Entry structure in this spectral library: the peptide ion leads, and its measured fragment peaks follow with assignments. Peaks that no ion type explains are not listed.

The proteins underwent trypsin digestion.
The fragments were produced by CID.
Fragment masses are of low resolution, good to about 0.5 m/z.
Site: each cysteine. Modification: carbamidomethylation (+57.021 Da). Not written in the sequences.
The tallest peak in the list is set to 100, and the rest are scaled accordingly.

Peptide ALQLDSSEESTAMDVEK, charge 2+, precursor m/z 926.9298
[
* 490.19  100 <y4>
* 491.24  35 <y4 13C>
* 621.22  96 <y5>
* 692.25  87 <y6>
* 793.27  53 <y7>
* 835.35  75 <y15++>
* 844.32  56 <b8>
* 845.43  37 <b8 13C>
* 880.25  99 <y8>
* 881.37  45 <y8 13C>
* 891.39  65 <y16++>
* 973.37  47 <b9>
* 1009.53  80 <y9>
* 1060.41  34 <b10>
* 1225.44  42 <y11>
* 1232.38  39 <b12>
* 1312.44  48 <y12>
* 1363.42  52 <b13>
* 1364.47  44 <b13 13C>
* 1427.42  60 <y13>
]
How sure: 99%